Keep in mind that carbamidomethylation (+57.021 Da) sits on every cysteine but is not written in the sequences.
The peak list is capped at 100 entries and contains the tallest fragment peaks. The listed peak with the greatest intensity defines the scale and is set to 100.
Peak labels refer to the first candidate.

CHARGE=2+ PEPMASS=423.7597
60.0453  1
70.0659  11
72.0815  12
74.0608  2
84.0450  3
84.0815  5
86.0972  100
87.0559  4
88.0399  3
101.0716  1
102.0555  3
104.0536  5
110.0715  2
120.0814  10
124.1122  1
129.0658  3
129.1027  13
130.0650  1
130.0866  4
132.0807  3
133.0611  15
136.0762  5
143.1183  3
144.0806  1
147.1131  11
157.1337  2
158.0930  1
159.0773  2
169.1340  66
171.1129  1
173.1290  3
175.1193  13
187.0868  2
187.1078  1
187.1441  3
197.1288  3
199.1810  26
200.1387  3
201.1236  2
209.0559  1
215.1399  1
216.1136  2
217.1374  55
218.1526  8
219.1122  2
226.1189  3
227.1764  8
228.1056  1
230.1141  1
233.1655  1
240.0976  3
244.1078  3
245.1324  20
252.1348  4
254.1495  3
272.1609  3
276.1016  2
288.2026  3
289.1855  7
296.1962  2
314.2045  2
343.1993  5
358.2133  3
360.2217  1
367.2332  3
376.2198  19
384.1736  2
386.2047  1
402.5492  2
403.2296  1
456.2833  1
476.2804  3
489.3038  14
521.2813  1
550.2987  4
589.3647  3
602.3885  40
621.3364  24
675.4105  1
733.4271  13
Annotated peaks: 60.0453 = S immonium, 84.0815 = K-NH3 immonium, 86.0972 = L/I immonium, 104.0536 = M immonium, 129.1027 = y1-H2O, 130.0866 = y1-NH3, 147.1131 = y1, 159.0773 = int SA, 199.1810 = int LL-CO, 200.1387 = y2-H2O, 201.1236 = y2-NH3, 217.1374 = a2, 218.1526 = y2, 227.1764 = int LL, 230.1141 = int SAA, 245.1324 = b2, 272.1609 = y3-NH3, 289.1855 = y3, 343.1993 = int LSAA, 358.2133 = b3, 376.2198 = y4, 489.3038 = y5, 602.3885 = y6, 733.4271 = y7
Peptide: LMLLSAAK [0.99]
Mods: none
Molecular formula: C38H71N9O10S
Theoretical neutral mass: 845.5045 Da
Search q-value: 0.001
From protein: ABC transporter domain-containing protein (SMACR_06701, A0A8S8ZTT0)
Position in protein: 269-276
Species: Sordaria macrospora
Measured neutral mass: 845.505 Da
Stretches of unproven order: none

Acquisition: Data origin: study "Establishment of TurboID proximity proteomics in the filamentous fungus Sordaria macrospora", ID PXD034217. The biological source of the sample is Sordaria macrospora. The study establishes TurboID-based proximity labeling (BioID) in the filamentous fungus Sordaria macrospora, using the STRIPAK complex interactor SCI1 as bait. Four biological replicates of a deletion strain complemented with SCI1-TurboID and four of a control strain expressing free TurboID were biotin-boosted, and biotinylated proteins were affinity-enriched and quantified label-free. Sample details: material: mycelium; medium: Sordaria Westergaard's medium with 50 nM biotin and 40 mg/L arginine; time: 4 days growth; treatment: biotin boost 10 µM, 30 min; extract: biotin affinity purification (Strep-Tactin). Digestion: trypsin. Instrument: Q Exactive HF. Fragment m/z values are singly charged equivalents where a charge could be assigned, and as recorded otherwise.